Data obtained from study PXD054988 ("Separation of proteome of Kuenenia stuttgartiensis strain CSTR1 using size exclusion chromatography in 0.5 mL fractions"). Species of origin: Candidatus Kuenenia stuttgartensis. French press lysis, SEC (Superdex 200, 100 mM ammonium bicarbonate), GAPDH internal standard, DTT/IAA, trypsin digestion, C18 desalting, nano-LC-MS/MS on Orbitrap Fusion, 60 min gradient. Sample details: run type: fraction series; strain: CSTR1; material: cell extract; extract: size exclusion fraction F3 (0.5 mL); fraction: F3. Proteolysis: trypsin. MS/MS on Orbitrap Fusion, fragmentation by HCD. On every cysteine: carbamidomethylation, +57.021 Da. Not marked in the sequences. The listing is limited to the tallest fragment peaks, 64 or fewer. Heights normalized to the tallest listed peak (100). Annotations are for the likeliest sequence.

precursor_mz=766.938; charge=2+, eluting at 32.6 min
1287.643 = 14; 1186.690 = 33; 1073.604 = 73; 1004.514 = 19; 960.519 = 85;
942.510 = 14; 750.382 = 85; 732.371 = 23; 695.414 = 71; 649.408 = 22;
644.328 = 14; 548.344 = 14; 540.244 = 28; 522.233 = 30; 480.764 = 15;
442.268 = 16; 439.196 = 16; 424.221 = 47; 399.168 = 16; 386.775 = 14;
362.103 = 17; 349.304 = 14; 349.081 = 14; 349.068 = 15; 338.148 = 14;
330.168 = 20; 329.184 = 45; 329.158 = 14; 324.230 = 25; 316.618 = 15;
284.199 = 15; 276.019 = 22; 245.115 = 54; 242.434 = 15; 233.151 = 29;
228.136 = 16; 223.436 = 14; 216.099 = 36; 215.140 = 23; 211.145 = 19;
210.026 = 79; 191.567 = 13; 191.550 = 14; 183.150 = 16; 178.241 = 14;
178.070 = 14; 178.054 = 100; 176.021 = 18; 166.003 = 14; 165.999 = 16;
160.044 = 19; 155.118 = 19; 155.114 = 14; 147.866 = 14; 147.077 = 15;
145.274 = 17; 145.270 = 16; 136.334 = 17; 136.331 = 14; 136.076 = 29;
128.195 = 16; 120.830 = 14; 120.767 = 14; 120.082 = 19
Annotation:
233.151: y2 +TL
338.148: b3 +EAH
439.196: b4 +T
540.244: b5 +T
750.382: b7 +PI
424.221: b8++ +P
960.519: b9 +I
480.764: b9++
1073.604: b10 +L
1186.690: b11 +I
215.140: y2-H2O
329.184: y3-H2O
330.168: y3-NH3
442.268: y4-H2O
522.233: b5-H2O
732.371: b7-H2O
942.510: b9-H2O
324.230: internal IPI
Peptide: EAHTTPIPILINTL
Chance of being right: 0.99
Not ruled out: none close
Modifications: none; Chemical formula: C70H117N17O21; Monoisotopic mass: 1531.8610 Da; Cleavages seen: 9 of 13; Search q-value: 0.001; Neutral mass: 1531.861 Da; Termini: one end was not made by the enzyme